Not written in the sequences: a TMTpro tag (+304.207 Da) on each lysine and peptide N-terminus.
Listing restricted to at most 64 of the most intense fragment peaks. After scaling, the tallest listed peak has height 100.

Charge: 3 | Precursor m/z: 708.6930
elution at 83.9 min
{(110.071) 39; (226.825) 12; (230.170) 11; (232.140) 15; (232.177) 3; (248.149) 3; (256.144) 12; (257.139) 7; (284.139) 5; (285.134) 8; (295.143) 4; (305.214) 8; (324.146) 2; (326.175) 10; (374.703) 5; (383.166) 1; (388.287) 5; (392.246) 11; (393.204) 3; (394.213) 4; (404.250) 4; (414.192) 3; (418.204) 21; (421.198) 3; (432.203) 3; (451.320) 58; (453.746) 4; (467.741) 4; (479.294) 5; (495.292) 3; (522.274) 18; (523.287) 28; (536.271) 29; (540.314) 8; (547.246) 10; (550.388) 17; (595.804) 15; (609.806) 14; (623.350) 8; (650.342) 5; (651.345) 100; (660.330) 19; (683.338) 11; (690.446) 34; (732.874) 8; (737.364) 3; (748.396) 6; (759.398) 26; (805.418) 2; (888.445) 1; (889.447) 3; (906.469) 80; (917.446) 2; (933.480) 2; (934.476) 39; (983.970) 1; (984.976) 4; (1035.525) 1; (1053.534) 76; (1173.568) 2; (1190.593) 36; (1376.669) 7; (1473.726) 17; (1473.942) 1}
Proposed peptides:
  SMQPWHFFVIEGEGR (firm, 99%)
Mods: only the fixed ones; Calculated monoisotopic mass: 2123.0583 Da; Mass error: -0.5 ppm; Explained intensity: 75%; Backbone bonds with an ion: 12 of 14
Assigned peaks:
{(110.071) 39 = immonium H; (226.825) 12 = ?; (230.170) 11 = ?; (232.140) 15 = y2; (232.177) 3 = ?; (248.149) 3 = ?; (256.144) 12 = PW-CO internal; (257.139) 7 = HF-CO internal; (284.139) 5 = PW internal; (285.134) 8 = HF internal; (295.143) 4 = FF internal; (305.214) 8 = tag ion; (324.146) 2 = WH internal; (326.175) 10 = ?; (374.703) 5 = ?; (383.166) 1 = ?; (388.287) 5 = ?; (392.246) 11 = b1; (393.204) 3 = ?; (394.213) 4 = FFV internal; (404.250) 4 = ?; (414.192) 3 = ?; (418.204) 21 = y4; (421.198) 3 = PWH internal; (432.203) 3 = HFF internal; (451.320) 58 = ?; (453.746) 4 = ?; (467.741) 4 = ?; (479.294) 5 = ?; (495.292) 3 = a2; (522.274) 18 = ?; (523.287) 28 = b2; (536.271) 29 = b6(2+); (540.314) 8 = ?; (547.246) 10 = y5; (550.388) 17 = ?; (595.804) 15 = y10(2+); (609.806) 14 = b7(2+); (623.350) 8 = a3; (650.342) 5 = ?; (651.345) 100 = b3; (660.330) 19 = y6; (683.338) 11 = b8(2+); (690.446) 34 = ?; (732.874) 8 = b9(2+); (737.364) 3 = y12(2+); (748.396) 6 = b4; (759.398) 26 = y7; (805.418) 2 = ?; (888.445) 1 = ?; (889.447) 3 = y8-NH3; (906.469) 80 = y8; (917.446) 2 = b5-NH3; (933.480) 2 = ?; (934.476) 39 = b5; (983.970) 1 = ?; (984.976) 4 = ?; (1035.525) 1 = y9-H2O; (1053.534) 76 = y9; (1173.568) 2 = y10-NH3; (1190.593) 36 = y10; (1376.669) 7 = y11; (1473.726) 17 = y12; (1473.942) 1 = ?}

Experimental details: Digested with trypsin. Source instrument: Orbitrap Fusion Lumos.